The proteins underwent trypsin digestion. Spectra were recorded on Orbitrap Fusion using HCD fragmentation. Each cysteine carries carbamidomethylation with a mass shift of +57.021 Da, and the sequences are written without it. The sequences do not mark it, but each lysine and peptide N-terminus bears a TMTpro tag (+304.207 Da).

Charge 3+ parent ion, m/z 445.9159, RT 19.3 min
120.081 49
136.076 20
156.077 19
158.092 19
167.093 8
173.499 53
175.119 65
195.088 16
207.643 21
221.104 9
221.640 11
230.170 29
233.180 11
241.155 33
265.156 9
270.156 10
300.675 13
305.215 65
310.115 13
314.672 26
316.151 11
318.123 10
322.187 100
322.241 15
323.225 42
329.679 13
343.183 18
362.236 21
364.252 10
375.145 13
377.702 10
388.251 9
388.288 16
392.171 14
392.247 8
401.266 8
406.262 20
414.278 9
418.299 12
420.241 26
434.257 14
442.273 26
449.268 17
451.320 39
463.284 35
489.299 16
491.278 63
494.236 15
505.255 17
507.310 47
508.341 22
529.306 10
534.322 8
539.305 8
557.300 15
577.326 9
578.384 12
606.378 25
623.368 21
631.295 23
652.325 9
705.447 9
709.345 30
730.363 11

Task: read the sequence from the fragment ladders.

Precursor m/z 445.9159, charge 3+, neutral mass 1334.726 Da.

y ions, from the C-terminus, starting at water plus a proton (19.018):
y1 175.119: +156.101 = R
y2 322.187: +147.068 = F
y4 494.236: +172.049 = a gap consistent with D + G
y5 631.295: +137.059 = H
y6 730.363: +99.068 = V
Last y ion to MH+: 605.37 = a gap (residues unknown)

b series (read from the N-terminus; start 1.007, a proton):
b1 406.262: +405.255 = T with the terminal +304.21
b2 507.310: +101.048 = T
b3 606.378: +99.068 = V
b4 705.447: +99.069 = V

Together the steps give TTVVH<gap 172.049>FR, with each open stretch written as its mass.

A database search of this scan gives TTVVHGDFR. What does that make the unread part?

The gap of 172.049 is GD, calculated 172.048.
Total: 1334.727 Da calculated, 1334.726 Da from the precursor.

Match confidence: very strong
Peak assignments:
y1: 175.119
y2: 322.187
y4: 494.236
y5: 631.295
y5(2+): 316.151
y6: 730.363
b1: 406.262
b2: 507.310
b3: 606.378
b4: 705.447
y1-NH3: 158.092
b2-H2O: 489.299
a3: 578.384
internal HGD: 310.115
Imm-F: 120.081
intact tag: 305.215